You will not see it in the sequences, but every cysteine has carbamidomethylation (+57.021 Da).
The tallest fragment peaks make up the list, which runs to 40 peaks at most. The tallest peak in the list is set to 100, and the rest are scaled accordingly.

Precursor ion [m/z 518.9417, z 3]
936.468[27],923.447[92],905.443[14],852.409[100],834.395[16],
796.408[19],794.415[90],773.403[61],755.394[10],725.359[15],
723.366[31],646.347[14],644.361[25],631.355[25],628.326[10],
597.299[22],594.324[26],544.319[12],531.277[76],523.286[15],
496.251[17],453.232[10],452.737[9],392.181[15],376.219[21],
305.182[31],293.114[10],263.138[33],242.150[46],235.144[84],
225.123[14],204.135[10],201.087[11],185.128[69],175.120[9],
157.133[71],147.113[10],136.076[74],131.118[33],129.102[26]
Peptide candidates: {"TKSDLTLAQTTYGR": "highly likely, 90%"}
PTMs: none
Chemical formula: C66H111N19O24
Calculated mass: 1553.8049 Da
Mass error: -1.1 ppm
Matched intensity: 14%
Bond coverage: 6 of 13
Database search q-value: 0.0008
Neutral mass: 1553.803 Da
Ions assigned: y1 at 175.120, y4 at 496.251, y5 at 597.299, y6 at 725.359, y7 at 796.408, b6 at 646.347, b6-H2O at 628.326, Y immonium at 136.076
Probably co-isolated: IAEEAFATGK, charge 2, m/z 518.77; its peaks: y1 at 147.113, b2 at 185.128, y2 at 204.135, y3 at 305.182, y4 at 376.219, y5 at 523.286, y6 at 594.324, y7 at 723.366, y8 at 852.409, y9 at 923.447

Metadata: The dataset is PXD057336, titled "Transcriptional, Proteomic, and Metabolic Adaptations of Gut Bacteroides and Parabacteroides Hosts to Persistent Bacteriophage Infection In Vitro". Enzyme used for proteolysis: trypsin. The spectra come from Orbitrap Exploris 480, and fragmentation was by HCD.